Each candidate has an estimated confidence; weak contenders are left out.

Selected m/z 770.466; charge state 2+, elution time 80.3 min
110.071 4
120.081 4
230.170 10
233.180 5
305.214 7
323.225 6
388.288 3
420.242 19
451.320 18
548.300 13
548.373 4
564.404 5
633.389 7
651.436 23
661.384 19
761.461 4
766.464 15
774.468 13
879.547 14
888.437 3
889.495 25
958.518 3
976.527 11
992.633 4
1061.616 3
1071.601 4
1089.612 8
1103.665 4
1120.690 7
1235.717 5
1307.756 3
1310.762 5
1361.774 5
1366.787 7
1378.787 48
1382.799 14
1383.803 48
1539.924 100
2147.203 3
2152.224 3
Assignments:
305.21  intact tag
420.24  b1
451.32  y1
548.30  b2
564.40  y2
633.39  a3
651.44  y3
661.38  b3
761.46  prec-H2O++
766.46  y4
774.47  b4
879.55  y5
889.50  b5
958.52  b6-H2O
976.53  b6
992.63  y6
1061.62  a7
1071.60  b7-H2O
1089.61  b7
1103.67  y7-NH3
1120.69  y7
1539.92  prec
Putative peptide: (+304.21)-DQIIDSLK(+304.21)
P(correct): 0.99
Monoisotopic mass: 1538.9165 Da | Share of listed intensity explained: 65% | Bonds covered: 7 of 7 | Precursor neutral mass: 1538.917 Da

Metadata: The sample was obtained from Rattus norvegicus. Sample details: material: hippocampus; time: young adult (8 weeks old at start); tmt mix: ethanol gavage and water gavage rats; fraction: 1. Digested with trypsin. Note that the instrument was Q Exactive HF.